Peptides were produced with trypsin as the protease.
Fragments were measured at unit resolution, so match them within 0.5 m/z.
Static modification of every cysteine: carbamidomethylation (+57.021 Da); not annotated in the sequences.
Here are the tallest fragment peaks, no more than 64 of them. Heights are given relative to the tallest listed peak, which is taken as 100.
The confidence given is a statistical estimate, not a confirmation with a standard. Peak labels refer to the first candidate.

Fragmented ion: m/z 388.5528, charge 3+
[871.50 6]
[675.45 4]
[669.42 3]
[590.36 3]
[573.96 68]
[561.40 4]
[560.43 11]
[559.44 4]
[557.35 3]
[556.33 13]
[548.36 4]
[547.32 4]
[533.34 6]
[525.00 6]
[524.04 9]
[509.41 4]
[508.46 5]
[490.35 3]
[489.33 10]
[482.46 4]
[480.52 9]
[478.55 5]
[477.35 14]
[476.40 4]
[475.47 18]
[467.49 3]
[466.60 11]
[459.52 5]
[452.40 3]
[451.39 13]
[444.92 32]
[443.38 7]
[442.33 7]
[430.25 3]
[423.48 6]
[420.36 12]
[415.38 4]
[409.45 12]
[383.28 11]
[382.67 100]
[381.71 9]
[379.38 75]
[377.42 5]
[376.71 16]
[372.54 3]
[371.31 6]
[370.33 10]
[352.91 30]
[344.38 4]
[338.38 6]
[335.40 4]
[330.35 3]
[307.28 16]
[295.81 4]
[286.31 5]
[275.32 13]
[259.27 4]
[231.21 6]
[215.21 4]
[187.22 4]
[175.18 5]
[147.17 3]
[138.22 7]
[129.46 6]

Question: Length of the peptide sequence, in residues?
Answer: Number of residues: 10.

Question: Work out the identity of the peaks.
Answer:
- 147.17: y1+
- 275.32: y2+
- 295.81: y5++
- 352.91: y6++
- 382.67: precursor-H2O+++
- 409.45: y7++
- 442.33: b4-H2O+
- 444.92: y8++
- 477.35: y4+
- 556.33: b5-H2O+
- 590.36: y5+

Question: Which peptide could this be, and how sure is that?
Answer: QFAINISDKK [high]